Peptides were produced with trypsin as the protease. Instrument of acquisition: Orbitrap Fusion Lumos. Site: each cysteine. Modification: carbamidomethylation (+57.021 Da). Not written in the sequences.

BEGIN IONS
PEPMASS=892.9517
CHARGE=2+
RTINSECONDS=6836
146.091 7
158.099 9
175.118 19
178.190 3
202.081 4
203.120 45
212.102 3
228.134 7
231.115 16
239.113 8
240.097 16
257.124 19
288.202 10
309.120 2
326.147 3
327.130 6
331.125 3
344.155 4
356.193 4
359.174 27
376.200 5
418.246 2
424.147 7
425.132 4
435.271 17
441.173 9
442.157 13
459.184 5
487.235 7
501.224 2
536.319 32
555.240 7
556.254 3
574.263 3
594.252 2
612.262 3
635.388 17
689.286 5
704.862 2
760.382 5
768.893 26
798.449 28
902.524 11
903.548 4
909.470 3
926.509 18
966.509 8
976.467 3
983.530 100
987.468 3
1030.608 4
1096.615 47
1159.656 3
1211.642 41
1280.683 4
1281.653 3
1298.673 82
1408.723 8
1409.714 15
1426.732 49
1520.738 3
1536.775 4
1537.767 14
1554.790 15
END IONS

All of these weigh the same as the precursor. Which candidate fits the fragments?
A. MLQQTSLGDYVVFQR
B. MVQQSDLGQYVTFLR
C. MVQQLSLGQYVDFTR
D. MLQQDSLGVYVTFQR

Best fit: B
b and y ion matches: 1 for A, 18 for B, 7 for C and 1 for D.

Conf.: 0.99
Assigned peaks: 175.118 [y(1)+], 203.120 [a(2)+], 228.134 [int(VQ)], 231.115 [b(2)+], 257.124 [int(QQ)], 288.202 [y(2)+], 326.147 [int(QQS-H2O)], 331.125 [int(QSD)], 344.155 [int(QQS)], 356.193 [int(VQQ)], 359.174 [b(3)+], 418.246 [y(3)-NH3+], 435.271 [y(3)+], 459.184 [int(QQSD)], 487.235 [b(4)+], 536.319 [y(4)+], 556.254 [b(5)-H2O+], 574.263 [b(5)+], 635.388 [y(5)+], 689.286 [b(6)+], 704.862 [y(12)-H2O++], 768.893 [y(13)-H2O++], 798.449 [y(6)+], 926.509 [y(7)+], 966.509 [y(8)-NH3+], 983.530 [y(8)+], 1096.615 [y(9)+], 1211.642 [y(10)+], 1281.653 [y(11)-NH3+], 1298.673 [y(11)+], 1408.723 [y(12)-H2O+], 1409.714 [y(12)-NH3+], 1426.732 [y(12)+], 1536.775 [y(13)-H2O+], 1537.767 [y(13)-NH3+], 1554.790 [y(13)+]